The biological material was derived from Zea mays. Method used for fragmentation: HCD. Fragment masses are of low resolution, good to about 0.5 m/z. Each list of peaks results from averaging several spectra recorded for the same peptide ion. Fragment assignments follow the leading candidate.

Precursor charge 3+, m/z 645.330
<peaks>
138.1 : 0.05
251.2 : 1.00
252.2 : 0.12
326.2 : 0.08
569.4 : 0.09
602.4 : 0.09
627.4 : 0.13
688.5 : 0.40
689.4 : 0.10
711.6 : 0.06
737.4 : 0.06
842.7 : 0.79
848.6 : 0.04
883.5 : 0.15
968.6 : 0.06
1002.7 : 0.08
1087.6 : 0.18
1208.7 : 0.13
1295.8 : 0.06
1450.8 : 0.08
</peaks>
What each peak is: [(688.5, "y6"), (1087.6, "y10"), (1295.8, "y12 +AH"), (842.7, "y15++ +PQY"), (251.2, "b2 +HL"), (689.4, "y6 13C")]
Likeliest peptide: HLPQYAHGTQLPDLESK
Probability correct: 0.90
Other contenders: nothing close
Elemental formula: C86H132N24O27
Theoretical neutral mass: 1932.9694 Da
Intensity explained: 67%
Bonds covered: 4 of 16
Order not shown by the fragments: H1-L2, P3-Y5, A6-H7, G8-L11, P12-K17